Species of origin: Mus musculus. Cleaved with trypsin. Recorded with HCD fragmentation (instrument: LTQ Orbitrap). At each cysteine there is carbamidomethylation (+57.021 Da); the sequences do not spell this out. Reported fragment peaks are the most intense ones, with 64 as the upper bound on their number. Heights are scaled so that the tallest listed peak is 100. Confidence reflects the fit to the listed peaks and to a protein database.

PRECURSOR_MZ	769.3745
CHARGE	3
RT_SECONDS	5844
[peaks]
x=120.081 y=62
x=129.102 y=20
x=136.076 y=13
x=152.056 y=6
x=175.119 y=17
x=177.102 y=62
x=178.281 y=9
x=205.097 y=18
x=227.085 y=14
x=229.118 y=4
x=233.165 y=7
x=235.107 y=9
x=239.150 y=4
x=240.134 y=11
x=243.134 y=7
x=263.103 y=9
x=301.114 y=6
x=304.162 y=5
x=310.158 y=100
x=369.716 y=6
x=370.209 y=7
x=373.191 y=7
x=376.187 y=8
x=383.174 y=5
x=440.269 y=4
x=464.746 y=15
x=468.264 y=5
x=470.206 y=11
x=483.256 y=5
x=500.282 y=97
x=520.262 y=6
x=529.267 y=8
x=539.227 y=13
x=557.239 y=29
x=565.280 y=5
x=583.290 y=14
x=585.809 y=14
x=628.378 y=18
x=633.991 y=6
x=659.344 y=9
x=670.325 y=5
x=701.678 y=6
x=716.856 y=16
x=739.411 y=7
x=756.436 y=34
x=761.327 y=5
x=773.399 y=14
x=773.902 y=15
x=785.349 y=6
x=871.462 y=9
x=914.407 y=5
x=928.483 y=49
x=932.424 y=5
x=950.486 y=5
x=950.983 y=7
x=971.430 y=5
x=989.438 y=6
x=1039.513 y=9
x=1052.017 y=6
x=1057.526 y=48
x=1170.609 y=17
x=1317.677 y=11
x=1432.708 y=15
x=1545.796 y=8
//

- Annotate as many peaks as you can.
  y1 175.119
y2 304.162
y4 500.282
y5 628.378
y6 756.436
y7 871.462
y8 928.483
y8^2+ 464.746
y9 1057.526
y9^2+ 529.267
y10 1170.609
y10^2+ 585.809
y11 1317.677
y11^2+ 659.344
y12 1432.708
y12^2+ 716.856
y13 1545.796
y13^2+ 773.399
y14^2+ 950.486
b2 205.097
b5 761.327
b7 989.438
y4-NH3 483.256
y6-NH3 739.411
y6-H2O^2+ 369.716
y6-NH3^2+ 370.209
y9-H2O 1039.513
y9-H2O^2+ 520.262
b7-H2O 971.430
a2 177.102
int LD 229.118
int FS 235.107
int LE 243.134
int DF 263.103
int GDQ 301.114
int LDF 376.187
int K[Biotin]L-CO 440.269
int K[Biotin]L 468.264
int DK[Biotin] 470.206
int SDK[Biotin]-H2O 539.227
int SDK[Biotin] 557.239
int DK[Biotin]L 583.290
int SDK[Biotin]L 670.325
immonium F 120.081
y13^2+ isotope 773.902
y14^2+ isotope 950.983

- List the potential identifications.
  GFSDK[Biotin]LDFLEGDQKPVER (prob. 0.90)

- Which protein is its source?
  Probable rRNA-processing protein EBP2 (Ebna1bp2, Q9D903), residues 205 to 222.

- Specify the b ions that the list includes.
  b2, b5 and b7.

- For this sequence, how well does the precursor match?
  The calculated value is m/z 769.3756, and the resulting error is -1.4 ppm.

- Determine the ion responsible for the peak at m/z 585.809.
  m/z 585.809 is identified as y10^2+, representing the last 10 residues (LEGDQKPVER), charge 2+.